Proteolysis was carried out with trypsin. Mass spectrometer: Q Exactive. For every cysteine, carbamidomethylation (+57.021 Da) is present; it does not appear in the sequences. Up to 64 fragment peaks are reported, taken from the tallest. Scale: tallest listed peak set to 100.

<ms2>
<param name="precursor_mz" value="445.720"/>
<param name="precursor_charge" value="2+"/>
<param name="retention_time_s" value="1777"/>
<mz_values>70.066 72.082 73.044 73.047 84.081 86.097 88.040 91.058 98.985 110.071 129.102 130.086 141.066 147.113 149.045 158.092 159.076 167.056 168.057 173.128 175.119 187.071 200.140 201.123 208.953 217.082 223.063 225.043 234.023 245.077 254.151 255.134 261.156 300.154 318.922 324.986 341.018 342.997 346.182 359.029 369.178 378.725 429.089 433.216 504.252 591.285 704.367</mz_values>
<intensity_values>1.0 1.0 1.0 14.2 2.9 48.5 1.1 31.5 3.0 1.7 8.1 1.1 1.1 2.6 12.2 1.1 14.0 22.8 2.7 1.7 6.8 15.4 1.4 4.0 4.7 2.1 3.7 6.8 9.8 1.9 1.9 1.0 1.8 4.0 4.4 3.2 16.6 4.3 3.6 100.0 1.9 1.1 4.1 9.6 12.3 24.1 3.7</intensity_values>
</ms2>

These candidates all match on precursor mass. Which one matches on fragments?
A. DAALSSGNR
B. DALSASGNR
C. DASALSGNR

B, that is, DALSASGNR. Matching the b and y ions to the spectrum gives 5 for A, 8 for B and 5 for C.

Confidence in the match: confident, 99%
Fragment annotation: 86.097 imm L/I; 591.285 y6; 187.071 b2; 159.076 a2; 504.252 y5; 433.216 y4; 175.119 y1; 300.154 b3; 704.367 y7; 346.182 y3; 369.178 b4-H2O; 158.092 y1-NH3; 88.040 a1